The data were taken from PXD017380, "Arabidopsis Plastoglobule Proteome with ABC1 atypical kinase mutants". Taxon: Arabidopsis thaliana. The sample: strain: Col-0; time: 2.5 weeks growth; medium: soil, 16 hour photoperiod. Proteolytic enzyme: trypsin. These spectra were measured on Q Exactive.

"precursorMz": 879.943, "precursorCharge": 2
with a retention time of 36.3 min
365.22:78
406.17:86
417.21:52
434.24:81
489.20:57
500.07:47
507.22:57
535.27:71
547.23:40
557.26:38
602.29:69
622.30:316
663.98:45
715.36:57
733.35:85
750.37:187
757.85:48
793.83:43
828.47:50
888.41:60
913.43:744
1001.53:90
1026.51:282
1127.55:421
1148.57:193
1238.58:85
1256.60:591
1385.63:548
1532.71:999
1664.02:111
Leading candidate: ILFEETLYQSTTEGK
P(correct): 0.99
Mods: none
Formula: C79H123N17O28
Share of listed intensity explained: 77%
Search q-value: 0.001
Residues the ladder does not order: T11-K15
Fragment assignments: 535.27 [y5], 622.30 [y6], 715.36 [b6-18], 750.37 [y7], 757.85 [y13-18^2+], 913.43 [y8], 1026.51 [y9], 1127.55 [y10], 1238.58 [y11-18], 1256.60 [y11], 1385.63 [y12], 1532.71 [y13]